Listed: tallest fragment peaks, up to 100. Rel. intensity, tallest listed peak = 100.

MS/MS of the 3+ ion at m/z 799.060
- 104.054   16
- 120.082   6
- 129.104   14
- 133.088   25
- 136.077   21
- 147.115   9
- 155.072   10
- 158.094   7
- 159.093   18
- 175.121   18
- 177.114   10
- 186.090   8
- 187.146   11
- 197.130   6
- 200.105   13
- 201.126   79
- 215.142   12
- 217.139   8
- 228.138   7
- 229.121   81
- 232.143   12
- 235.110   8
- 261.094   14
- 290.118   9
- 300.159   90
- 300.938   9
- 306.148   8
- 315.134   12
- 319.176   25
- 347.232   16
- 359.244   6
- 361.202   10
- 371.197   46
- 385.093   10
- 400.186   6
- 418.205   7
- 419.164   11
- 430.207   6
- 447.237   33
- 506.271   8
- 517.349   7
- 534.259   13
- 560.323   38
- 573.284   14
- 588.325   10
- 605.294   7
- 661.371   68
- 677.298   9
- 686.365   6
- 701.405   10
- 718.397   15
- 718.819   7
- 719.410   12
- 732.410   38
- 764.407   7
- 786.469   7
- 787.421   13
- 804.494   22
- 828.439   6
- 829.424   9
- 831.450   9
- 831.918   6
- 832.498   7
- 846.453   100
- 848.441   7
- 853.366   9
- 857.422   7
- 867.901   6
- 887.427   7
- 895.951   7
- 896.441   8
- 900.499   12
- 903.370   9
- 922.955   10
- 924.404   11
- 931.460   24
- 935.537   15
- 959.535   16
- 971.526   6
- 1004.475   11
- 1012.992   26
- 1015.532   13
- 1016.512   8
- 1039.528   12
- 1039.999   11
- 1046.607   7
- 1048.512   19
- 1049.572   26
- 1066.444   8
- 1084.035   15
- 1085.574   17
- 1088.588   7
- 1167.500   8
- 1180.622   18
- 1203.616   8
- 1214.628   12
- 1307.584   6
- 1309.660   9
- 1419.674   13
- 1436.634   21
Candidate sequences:
1. DLAAYAENKTDDEINATLQSGR | 99%
Mods: none
Formula: C99H159N29O40
Intensity explained: 60%
Neutral mass: 2394.158 Da
Peak identities:
mz,ion
136.077,imm. Y
158.094,y1-NH3
175.121,y1
186.090,internal NA
187.146,internal TL-CO
197.130,internal TL-H2O
201.126,a2
215.142,internal TL
228.138,internal IN
229.121,b2
232.143,y2
235.110,internal AY
300.159,b3
306.148,internal AAY
315.134,internal AEN
319.176,y3
371.197,b4
430.207,y4-NH3
447.237,y4
506.271,a5
534.259,b5
560.323,y5
605.294,b6
661.371,y6
718.819,b13^2
732.410,y7
828.439,y8-H2O
829.424,y8-NH3
846.453,y8
867.901,b16^2
887.427,y16-NH3^2
931.460,y17^2
959.535,y9
1004.475,y18-NH3^2
1012.992,y18^2
1039.999,y19-NH3^2
1048.512,y19^2
1084.035,y20^2
1088.588,y10
1203.616,y11
1307.584,b12
1436.634,b13
Probably mixed in: SAMEMNMSTVAVTVK, 2+, precursor 799.89. Ions: y1 147.115, b3 290.118, y3 347.232, b4 419.164, y8 804.494, y9 935.537, y10 1049.572, y11 1180.622, y12 1309.660

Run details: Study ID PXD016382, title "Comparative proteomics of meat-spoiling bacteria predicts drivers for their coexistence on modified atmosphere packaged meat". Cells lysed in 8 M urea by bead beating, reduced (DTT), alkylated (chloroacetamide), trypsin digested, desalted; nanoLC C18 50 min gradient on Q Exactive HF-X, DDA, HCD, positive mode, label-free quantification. Protease: trypsin. Acquisition details: instrument Q Exactive HF-X, fragmentation HCD.